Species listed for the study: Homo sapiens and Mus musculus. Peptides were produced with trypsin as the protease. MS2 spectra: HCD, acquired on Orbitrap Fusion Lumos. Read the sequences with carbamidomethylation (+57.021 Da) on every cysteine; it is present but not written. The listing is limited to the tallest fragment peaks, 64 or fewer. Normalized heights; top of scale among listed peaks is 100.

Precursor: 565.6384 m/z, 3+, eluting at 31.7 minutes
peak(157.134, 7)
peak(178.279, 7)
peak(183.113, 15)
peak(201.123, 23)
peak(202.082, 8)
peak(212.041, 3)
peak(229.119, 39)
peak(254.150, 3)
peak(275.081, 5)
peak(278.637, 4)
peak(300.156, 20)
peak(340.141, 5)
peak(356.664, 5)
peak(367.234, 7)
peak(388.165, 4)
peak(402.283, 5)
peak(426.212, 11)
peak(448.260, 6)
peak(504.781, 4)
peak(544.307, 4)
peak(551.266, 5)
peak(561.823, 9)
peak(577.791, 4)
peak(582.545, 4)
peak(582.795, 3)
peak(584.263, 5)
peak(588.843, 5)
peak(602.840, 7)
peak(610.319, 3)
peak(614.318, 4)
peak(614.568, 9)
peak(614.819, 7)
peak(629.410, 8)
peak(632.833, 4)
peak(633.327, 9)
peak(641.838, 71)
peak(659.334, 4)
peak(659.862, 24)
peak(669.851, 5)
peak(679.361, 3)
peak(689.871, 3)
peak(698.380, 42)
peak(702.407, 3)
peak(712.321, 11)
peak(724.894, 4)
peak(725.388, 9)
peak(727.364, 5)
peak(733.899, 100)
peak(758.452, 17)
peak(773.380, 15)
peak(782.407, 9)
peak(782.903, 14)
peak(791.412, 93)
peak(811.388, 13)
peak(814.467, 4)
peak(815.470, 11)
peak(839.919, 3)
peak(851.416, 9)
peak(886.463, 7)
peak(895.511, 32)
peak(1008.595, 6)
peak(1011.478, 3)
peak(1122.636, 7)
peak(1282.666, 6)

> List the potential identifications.
LDALCNIHENIRVK
Estimated probability: 99%

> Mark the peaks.
201.123: a2, 229.119: b2, 275.081: CN internal, 300.156: b3, 388.165: LCN internal, 402.283: y3, 448.260: y7++, 561.823: y9++, 629.410: y5, 632.833: y10-H2O++, 633.327: y10-NH3++, 641.838: y10++, 689.871: y11-NH3++, 698.380: y11++, 724.894: y12-H2O++, 725.388: y12-NH3++, 733.899: y12++, 758.452: y6, 782.407: y13-H2O++, 782.903: y13-NH3++, 791.412: y13++, 895.511: y7, 1008.595: y8, 1122.636: y9, 1282.666: y10

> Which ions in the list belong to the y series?
y3, y5, y6, y7, y8, y9, y10, y11, y12 and y13.

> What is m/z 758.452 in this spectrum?
mz=758.452; ion=y6; description=the last 6 residues (ENIRVK), charge 1+